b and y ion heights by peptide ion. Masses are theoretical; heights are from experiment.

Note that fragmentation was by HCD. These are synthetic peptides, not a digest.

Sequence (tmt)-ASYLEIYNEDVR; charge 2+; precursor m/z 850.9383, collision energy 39
175.119	220	y1
274.187	999	y2
301.207	150	b1
388.239	140	b2
389.214	50	y3
518.257	10	y4
551.303	170	b3
632.300	20	y5
664.387	140	b4
793.429	380	b5
795.363	40	y6
906.513	150	b6
908.447	70	y7
1037.490	40	y8
1069.577	40	b7
1150.574	40	y9
1183.620	10	b8
1312.662	10	b9
1313.637	30	y10
1400.669	50	y11
1427.689	50	b10
1526.758	20	b11

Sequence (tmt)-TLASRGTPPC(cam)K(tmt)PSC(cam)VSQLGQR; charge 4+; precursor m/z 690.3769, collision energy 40
175.119	649	y1
303.178	40	y2
331.218	210	b1
360.199	150	y3
379.740	280	b5(2+)
408.250	70	b6(2+)
444.302	240	b2
458.774	210	b7(2+)
473.283	130	y4
507.301	30	b8(2+)
515.339	350	b3
543.317	380	b11(3+)
555.827	30	b9(2+)
566.282	50	y10(2+)
582.638	30	y13(3+)
601.342	130	y5
602.371	180	b4
604.678	80	b13(3+)
614.989	260	y14(3+)
635.842	100	b10(2+)
658.022	210	b14(3+)
688.374	440	y6
720.055	230	b16(3+)
744.911	130	y11(2+)
748.723	50	y18(3+)
758.472	30	b5
762.741	260	b17(3+)
772.402	50	y19(3+)
787.442	190	y7
810.097	60	y20(3+)
814.471	80	b11(2+)
819.443	80	b19(3+)
824.927	130	y12(2+)
862.130	270	b20(3+)
873.453	649	y13(2+)
916.541	100	b7
921.979	639	y14(2+)
947.473	190	y8
972.503	70	y15(2+)
986.529	40	b14(2+)
1001.014	130	y16(2+)
1034.505	200	y9
1036.063	30	b15(2+)
1079.579	50	b16(2+)
1131.557	999	y10
1214.641	110	y20(2+)
1270.677	40	b10

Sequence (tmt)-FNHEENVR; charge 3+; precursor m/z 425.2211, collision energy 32
175.119	250	y1
274.187	50	y2
314.674	270	b3(2+)
377.239	160	b1
379.195	160	b4(2+)
388.230	220	y3
392.191	130	y6(2+)
443.716	70	b5(2+)
449.212	20	y7(2+)
491.282	999	b2
500.738	80	b6(2+)
517.273	659	y4
550.272	30	b7(2+)
646.315	609	y5
783.374	20	y6
897.417	10	y7

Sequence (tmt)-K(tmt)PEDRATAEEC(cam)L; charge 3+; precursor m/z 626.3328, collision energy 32
132.102	309	y1
292.133	673	y2
294.218	727	b1(2+)
407.265	145	b3(2+)
421.175	36	y3
464.779	509	b4(2+)
542.829	55	b5(2+)
578.348	36	b6(2+)
587.428	145	b1
628.872	55	b7(2+)
664.390	127	b8(2+)
728.912	509	b9(2+)
793.433	999	b10(2+)
873.448	254	b11(2+)
928.550	36	b4
949.441	145	y8
1064.468	55	y9
1290.563	145	y11

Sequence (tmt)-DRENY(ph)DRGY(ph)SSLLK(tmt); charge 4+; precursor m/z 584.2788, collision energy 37
245.184	50	y2(2+)
251.153	80	b2(2+)
315.674	50	b3(2+)
345.197	90	b1
372.696	40	b4(2+)
376.276	999	y1
420.185	150	b7(3+)
439.193	50	b8(3+)
489.360	939	y2
494.210	30	b5(2+)
510.272	20	y6(2+)
520.202	140	b9(3+)
549.213	80	b10(3+)
551.724	150	b6(2+)
578.224	130	b11(3+)
602.444	150	y3
615.918	50	b12(3+)
616.834	160	y8(2+)
653.613	40	b13(3+)
663.973	80	y13(3+)
689.476	90	y4
776.508	40	y5
779.800	30	b9(2+)
795.862	30	y10(2+)
852.883	50	y11(2+)
923.374	50	b12(2+)

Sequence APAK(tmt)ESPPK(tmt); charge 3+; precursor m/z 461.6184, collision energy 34
169.097	160	b2
237.168	80	y2(2+)
240.134	40	b3
285.694	719	y3(2+)
299.200	140	b4(2+)
363.721	100	b5(2+)
376.276	490	y1
407.237	170	b6(2+)
455.763	70	b7(2+)
473.328	999	y2
570.381	869	y3
572.361	170	y6(2+)
607.879	240	y7(2+)
656.405	70	y8(2+)
657.413	200	y4
726.435	80	b5
786.456	80	y5
813.467	210	b6

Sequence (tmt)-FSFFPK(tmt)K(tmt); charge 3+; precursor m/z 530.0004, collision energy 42
367.270	30	y2(2+)
376.276	999	y1
377.239	649	b1
415.797	829	y3(2+)
464.271	689	b2
489.331	400	y4(2+)
562.865	180	y5(2+)
606.381	450	y6(2+)
611.339	599	b3
733.534	80	y2
758.407	460	b4
830.586	420	y3
855.460	10	b5
977.655	90	y4
1211.755	20	y6

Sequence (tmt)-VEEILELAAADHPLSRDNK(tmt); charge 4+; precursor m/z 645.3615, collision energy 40
329.239	70	b1
376.276	70	y1
399.230	30	y8(3+)
424.743	20	y5(2+)
458.281	140	b2
461.251	20	y10(3+)
481.285	30	y6(2+)
484.930	30	y11(3+)
490.319	130	y2
508.609	20	y12(3+)
529.811	529	y7(2+)
587.324	789	b3
598.341	999	y8(2+)
605.346	50	y3
655.854	80	y9(2+)
691.373	150	y10(2+)
700.408	919	b4
726.891	270	y11(2+)
761.447	10	y4
762.410	320	y12(2+)
813.492	460	b5
818.952	120	y13(2+)
848.479	20	y5
883.473	80	y14(2+)
940.015	20	y15(2+)
942.535	629	b6
961.563	20	y6
1055.619	50	b7
1058.616	150	y7
1126.656	20	b8
1195.674	20	y8

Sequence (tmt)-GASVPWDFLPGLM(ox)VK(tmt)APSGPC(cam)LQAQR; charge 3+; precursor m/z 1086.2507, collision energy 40
120.081	140	F immonium
175.119	130	y1
287.192	100	b1
303.178	30	y2
358.229	250	b2
374.215	40	y3
445.261	999	b3
502.273	50	y4
544.329	989	b4
615.357	40	y5
641.382	20	b5
771.425	60	y12(2+)
775.388	10	y6
820.959	50	y13(2+)
827.461	50	b6
872.441	60	y7
929.462	100	y8
942.488	529	b7
1016.494	50	y9
1028.056	20	y17(2+)
1089.557	200	b8
1113.547	480	y10
1184.584	260	y11
1202.641	120	b9
1356.715	10	b11
1469.799	10	b12
1541.842	70	y12
1640.910	30	y13

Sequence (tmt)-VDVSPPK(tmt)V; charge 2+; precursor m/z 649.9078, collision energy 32
329.239	330	b1
335.228	10	y4(2+)
444.266	809	b2
475.344	30	y2
543.334	370	b3
572.397	150	y3
591.368	320	b7(2+)
630.366	639	b4
669.450	999	y4
727.419	20	b5
756.482	390	y5
855.550	290	y6
970.577	230	y7

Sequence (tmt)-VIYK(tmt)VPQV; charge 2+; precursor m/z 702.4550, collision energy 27
329.239	360	b1
343.198	460	y3
442.266	30	y4
442.323	180	b2
481.826	140	b4(2+)
531.360	999	b5(2+)
605.386	90	b3
643.915	460	b7(2+)
799.524	70	y5
962.587	170	y6
1061.712	250	b5
1075.671	190	y7